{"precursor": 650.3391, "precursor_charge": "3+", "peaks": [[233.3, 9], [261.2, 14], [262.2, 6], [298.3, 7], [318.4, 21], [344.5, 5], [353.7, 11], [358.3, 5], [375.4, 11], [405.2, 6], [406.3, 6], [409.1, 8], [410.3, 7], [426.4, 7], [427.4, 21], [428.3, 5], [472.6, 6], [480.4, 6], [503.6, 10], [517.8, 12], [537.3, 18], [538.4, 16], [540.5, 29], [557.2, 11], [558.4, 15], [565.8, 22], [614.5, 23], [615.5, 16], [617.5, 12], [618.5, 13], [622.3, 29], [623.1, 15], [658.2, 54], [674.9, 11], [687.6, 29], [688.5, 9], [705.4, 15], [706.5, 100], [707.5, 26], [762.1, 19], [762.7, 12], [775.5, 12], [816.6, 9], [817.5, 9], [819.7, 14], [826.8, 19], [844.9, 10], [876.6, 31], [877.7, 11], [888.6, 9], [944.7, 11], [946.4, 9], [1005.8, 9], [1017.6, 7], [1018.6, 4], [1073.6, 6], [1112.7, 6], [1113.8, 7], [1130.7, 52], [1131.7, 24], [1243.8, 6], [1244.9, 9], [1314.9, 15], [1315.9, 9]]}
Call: [+42.0106]-AALELFEQEGLAPYLSR
Assignment confidence: 0.85
PTMs: acetylation on the N-terminus
Calculated monoisotopic mass: 1947.9942 Da
Mass error: +0.7 ppm
Share of listed intensity explained: 67%
Organism: Escherichia coli
Peak identities:
298.3  b_3
318.4  y_5++
344.5  b_6++
358.3  y_3-NH3
375.4  y_3
427.4  b_4
428.3  b_4 iso1
503.6  y_9++
537.3  b_9++
538.4  y_4
540.5  b_5
558.4  y_10-H2O++
565.8  b_10++
617.5  y_5-H2O
618.5  y_5-NH3
658.2  b_12++
687.6  b_6
705.4  y_12++
706.5  y_6 or b_13++
762.1  y_13++
816.6  b_7
819.7  y_7
826.8  y_14++
876.6  y_8
877.7  y_8 iso1
944.7  b_8
1005.8  y_9
1073.6  b_9
1112.7  b_10-H2O
1130.7  b_10
1131.7  b_10 iso1
1243.8  b_11
1314.9  b_12
1315.9  b_12 iso1

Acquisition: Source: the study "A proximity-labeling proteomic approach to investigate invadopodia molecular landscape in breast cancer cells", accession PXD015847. Sample species: Homo sapiens. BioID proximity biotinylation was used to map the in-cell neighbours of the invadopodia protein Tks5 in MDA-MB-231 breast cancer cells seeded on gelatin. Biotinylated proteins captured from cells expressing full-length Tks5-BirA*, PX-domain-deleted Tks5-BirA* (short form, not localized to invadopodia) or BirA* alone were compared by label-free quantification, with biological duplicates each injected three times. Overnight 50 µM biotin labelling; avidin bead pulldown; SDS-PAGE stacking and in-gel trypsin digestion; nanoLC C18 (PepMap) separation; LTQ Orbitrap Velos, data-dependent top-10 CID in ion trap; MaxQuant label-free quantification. Experimental condition: strain: MDA-MB-231; material: cells; extract: avidin pulldown of biotinylated proteins. Cleavage enzyme: trypsin. Measurements were performed with LTQ Orbitrap Velos as the instrument. Fragment masses are of low resolution, good to about 0.5 m/z.